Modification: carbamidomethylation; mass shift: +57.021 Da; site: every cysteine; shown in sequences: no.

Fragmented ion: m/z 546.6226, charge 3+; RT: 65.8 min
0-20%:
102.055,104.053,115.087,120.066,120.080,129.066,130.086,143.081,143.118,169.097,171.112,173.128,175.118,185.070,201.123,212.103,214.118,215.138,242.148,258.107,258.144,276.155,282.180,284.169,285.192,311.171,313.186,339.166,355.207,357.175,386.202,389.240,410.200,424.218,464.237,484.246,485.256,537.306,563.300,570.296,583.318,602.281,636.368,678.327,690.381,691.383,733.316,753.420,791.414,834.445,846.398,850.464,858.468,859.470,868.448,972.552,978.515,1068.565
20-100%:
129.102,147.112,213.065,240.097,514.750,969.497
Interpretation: EQVAAAVTDGLVEAHK [high, 99%]
Mods: none
Elemental formula: C70H116N20O25
Error: +2.4 ppm
Cleavages seen: 11 of 15
Measured neutral mass: 1636.846 Da
Order not fixed by the main ion series: E1-Q2, G10-L11
Fragment assignments: 147.112 is y(1)+ +K | 284.169 is y(2)+ +H | 355.207 is y(3)+ +A | 484.246 is y(4)+ +E | 583.318 is y(5)+ +V | 753.420 is y(7)+ +GL | 868.448 is y(8)+ +D | 969.497 is y(9)+ +T | 485.256 is y(9)++ | 1068.565 is y(10)+ +V | 258.107 is b(2)+ +EQ | 357.175 is b(3)+ +V | 129.102 is y(1)-H2O+ | 130.086 is y(1)-NH3+ | 240.097 is b(2)-H2O+ | 339.166 is b(3)-H2O+ | 410.200 is b(4)-H2O+ | 102.055 is a(1)+ | 214.118 is int AAA | 242.148 is int VAA | 313.186 is int VAAA

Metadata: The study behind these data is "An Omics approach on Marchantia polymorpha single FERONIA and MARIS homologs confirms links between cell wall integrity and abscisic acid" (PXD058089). Sample from Marchantia polymorpha. Proteolysis: trypsin. Instrument: Q Exactive Plus (fragmentation by HCD).